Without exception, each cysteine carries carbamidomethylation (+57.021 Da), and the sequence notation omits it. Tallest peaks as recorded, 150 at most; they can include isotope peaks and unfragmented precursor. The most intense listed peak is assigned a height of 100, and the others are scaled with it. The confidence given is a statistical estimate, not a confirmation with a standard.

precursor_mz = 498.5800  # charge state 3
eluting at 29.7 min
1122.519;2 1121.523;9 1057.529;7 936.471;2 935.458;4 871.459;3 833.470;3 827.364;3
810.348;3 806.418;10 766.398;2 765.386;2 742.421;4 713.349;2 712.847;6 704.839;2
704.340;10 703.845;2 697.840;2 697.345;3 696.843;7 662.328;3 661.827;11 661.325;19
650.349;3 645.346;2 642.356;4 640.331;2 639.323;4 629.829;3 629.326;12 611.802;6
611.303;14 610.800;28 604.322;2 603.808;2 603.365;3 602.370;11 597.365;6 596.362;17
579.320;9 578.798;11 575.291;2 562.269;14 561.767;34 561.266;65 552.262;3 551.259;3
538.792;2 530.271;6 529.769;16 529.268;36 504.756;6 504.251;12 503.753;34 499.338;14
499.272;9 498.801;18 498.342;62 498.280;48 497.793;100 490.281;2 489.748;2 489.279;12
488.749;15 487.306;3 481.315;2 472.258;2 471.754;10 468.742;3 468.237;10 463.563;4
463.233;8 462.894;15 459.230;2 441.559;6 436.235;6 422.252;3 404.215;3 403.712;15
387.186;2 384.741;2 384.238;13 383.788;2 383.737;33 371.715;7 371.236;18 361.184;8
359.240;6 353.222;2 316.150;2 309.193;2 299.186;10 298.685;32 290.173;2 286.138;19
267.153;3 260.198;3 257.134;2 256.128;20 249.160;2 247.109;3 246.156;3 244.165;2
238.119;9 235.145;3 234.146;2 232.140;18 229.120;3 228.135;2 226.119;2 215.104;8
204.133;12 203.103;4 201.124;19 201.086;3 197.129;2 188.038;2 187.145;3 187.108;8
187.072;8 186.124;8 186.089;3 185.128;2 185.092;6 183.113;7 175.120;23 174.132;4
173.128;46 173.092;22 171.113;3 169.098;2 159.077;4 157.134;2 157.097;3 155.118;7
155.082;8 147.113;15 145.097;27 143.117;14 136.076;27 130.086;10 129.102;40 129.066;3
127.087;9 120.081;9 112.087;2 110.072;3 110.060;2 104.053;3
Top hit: ATTVDAEGM(ox)IKEGR 99%
Precursor error: -0.7 ppm
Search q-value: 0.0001
Order taken from the database: A1-T2, G8-M9
Fragment annotation:
- y1, 175.120
- y2, 232.140
- y3, 361.184
- y4, 489.279
- y5, 602.370
- y7, 806.418
- y7++, 403.712
- y8, 935.458
- y8++, 468.237
- y9++, 503.753
- y10, 1121.523
- y10++, 561.266
- y11++, 610.800
- y12++, 661.325
- b2, 173.092
- y7-CH4SO, 742.421
- y7-CH4SO++, 371.715
- y8-CH4SO, 871.459
- y8-CH4SO++, 436.235
- y8-H2O++, 459.230
- y9-CH4SO++, 471.754
- y10-CH4SO, 1057.529
- y10-CH4SO++, 529.268
- y10-H2O++, 552.262
- y11-CH4SO++, 578.798
- y12-CH4SO++, 629.326
- b2-H2O, 155.082
- b3-H2O, 256.128
- a2, 145.097
- internal VDA, 286.138
- internal TVD, 316.150
- internal TVDA, 387.186
- imm. M, 104.053
- imm. R-NH3, 112.087
- b3-H2O iso1, 257.134
- y7++ iso1, 404.215
- y8++ iso1, 468.742
- y9-CH4SO++ iso1, 472.258
- y4 iso1, 490.281
- y9++ iso1, 504.251
- y9++ iso2, 504.756
- y10-CH4SO++ iso1, 529.769
- y10-CH4SO++ iso2, 530.271
- y10++ iso1, 561.767
- y10++ iso2, 562.269
- y11++ iso1, 611.303
- y11++ iso2, 611.802
- y12-CH4SO++ iso1, 629.829
- y12++ iso1, 661.827
- y12++ iso2, 662.328
- y10 iso1, 1122.519

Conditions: Proteins were cut into peptides with trypsin.